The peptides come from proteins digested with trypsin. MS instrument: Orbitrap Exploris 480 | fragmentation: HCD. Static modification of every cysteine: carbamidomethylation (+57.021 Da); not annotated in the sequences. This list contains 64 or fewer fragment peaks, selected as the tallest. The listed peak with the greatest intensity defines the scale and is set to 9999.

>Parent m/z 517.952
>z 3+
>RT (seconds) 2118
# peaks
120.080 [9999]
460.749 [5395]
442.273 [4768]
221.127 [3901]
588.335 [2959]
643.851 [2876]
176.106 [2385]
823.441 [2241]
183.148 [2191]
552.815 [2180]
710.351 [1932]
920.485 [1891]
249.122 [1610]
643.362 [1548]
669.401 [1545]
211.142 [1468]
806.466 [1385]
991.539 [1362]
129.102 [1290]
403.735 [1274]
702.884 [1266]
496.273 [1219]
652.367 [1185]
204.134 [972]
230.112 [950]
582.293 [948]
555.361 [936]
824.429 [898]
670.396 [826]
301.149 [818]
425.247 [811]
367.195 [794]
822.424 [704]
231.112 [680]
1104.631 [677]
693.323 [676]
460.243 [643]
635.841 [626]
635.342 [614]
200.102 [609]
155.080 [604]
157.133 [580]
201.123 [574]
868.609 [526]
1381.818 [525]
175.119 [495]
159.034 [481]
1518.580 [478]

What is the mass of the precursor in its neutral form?
1550.834 Da [(m/z − 1.00728) × 3].

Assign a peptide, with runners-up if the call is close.
FTQALGQHNIPGLR 0.99

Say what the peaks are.
ion	m/z
F immonium	120.080
y_4	442.273
a_2	221.127
y_11^2	588.335
y_12-NH3^2	643.851
internal IP-CO	183.148
y_10^2	552.815
b_2	249.122
y_6	669.401
internal IP	211.142
y_7	806.466
y_9	991.539
y_7^2	403.735
y_13^2	702.884
y_9^2	496.273
y_12^2	652.367
internal TQ	230.112
y_5	555.361
internal TQA	301.149
y_4-NH3	425.247
b_2-H2O	231.112
y_10	1104.631
internal QA	200.102
internal PG	155.080
y_1	175.119

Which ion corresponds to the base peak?
Assignment for m/z 120.080: F immonium, i.e. the immonium ion of phenylalanine.

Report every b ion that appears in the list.
b2.